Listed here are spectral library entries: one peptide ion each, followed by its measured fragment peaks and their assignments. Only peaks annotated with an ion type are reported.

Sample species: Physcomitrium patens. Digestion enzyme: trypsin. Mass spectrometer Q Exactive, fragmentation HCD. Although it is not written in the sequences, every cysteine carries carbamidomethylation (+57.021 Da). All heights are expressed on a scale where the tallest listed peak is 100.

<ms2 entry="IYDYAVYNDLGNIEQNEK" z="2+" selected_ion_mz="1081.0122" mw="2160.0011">
<mz_values>136.0756 147.1129 207.1130 235.1077 249.1592 251.1022 277.1542 279.0969 334.1752 350.1337 390.1979 392.1807 442.1608 449.2037 500.2463 501.2293 513.1971 518.2573 527.2504 555.2440 598.2875 626.2827 629.2918 647.2996 725.3520 760.3845 874.4242 931.4470 1044.5347 1159.5608 1273.6001 1436.6636 1535.7374 1606.7775</mz_values>
<intensity_values>81 12 9 39 44 16 32 46 31 70 31 100 41 38 11 19 60 30 16 10 15 31 11 57 21 22 16 68 39 35 56 98 33 12</intensity_values>
<ann>"imm Y" "y1+" "internal-YA-CO" "internal-YA" "a2+" "internal-YD-CO" "b2+" "internal-YD" "internal-YAV" "internal-DYA" "y3+" "b3+" "internal-YDY" "internal-DYAV" "y4-H2O+" "y4-NH3+" "internal-YDYA" "y4+" "a4+" "b4+" "a5+" "b5+" "y5-H2O+" "y5+" "b6+" "y6+" "y7+" "y8+" "y9+" "y10+" "y11+" "y12+" "y13+" "y14+"</ann>
</ms2>
Estimated confidence: 0.99

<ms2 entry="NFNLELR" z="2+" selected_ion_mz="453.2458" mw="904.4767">
<mz_values>120.0807 158.0930 175.1201 234.1234 262.1188 288.2029 530.3301 644.3748</mz_values>
<intensity_values>71 12 28 100 28 52 19 81</intensity_values>
<ann>"imm F" "y1-NH3+" "y1+" "a2+" "b2+" "y2+" "y4+" "y5+"</ann>
</ms2>
Estimated confidence: 0.95